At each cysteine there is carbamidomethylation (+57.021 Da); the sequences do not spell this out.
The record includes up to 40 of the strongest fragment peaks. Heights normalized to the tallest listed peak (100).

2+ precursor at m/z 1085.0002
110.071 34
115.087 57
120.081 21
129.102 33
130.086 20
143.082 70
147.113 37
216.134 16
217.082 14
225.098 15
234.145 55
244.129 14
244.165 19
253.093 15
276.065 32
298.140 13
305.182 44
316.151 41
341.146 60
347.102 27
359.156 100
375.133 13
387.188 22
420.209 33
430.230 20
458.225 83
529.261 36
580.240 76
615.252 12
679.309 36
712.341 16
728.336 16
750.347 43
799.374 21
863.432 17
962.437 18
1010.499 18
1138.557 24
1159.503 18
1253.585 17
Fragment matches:
147.11 → y1 +K
234.15 → y2 +S
305.18 → y3 +A
420.21 → y4 +D
580.24 → y5 +C
679.31 → y6 +V
750.35 → y7 +A
863.43 → y8 +L
1010.50 → y9 +F
1138.56 → y11 +GA
1253.59 → y12 +D
143.08 → b1 +(+43.01)-V
244.13 → b2 +T
359.16 → b3 +D
458.23 → b4 +V
529.26 → b5 +A
1159.50 → b11
129.10 → y1-H2O
130.09 → y1-NH3
341.15 → b3-H2O
115.09 → a1
216.13 → a2
430.23 → a4
217.08 → TD internal
225.10 → SH internal
253.09 → HD internal
276.07 → CD internal
298.14 → TDV-H2O internal
316.15 → TDV internal
347.10 → CDA internal
375.13 → VCD internal
387.19 → TDVA internal
110.07 → immonium H
120.08 → immonium F
Likeliest peptide: (+43.01)-VTDVAYSHDGAFLAVCDASK (0.99)
Modified residues: carbamylation on the N-terminus | Elemental formula: C93H141N25O33S | Monoisotopic mass: 2167.9844 Da | Matched intensity: 92% | Source protein: WD repeat-containing protein 1 (WDR1, O75083) | Position in protein: 492-511 | Protein's organism: Homo sapiens | Neutral mass: 2167.986 Da | Residues whose order the peaks leave open: Y6-H8, G10-A11

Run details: Sample species: Homo sapiens. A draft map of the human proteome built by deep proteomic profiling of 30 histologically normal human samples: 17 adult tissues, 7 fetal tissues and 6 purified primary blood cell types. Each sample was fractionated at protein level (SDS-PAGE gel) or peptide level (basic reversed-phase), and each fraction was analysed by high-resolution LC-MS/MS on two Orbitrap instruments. Note that fragmentation was by HCD.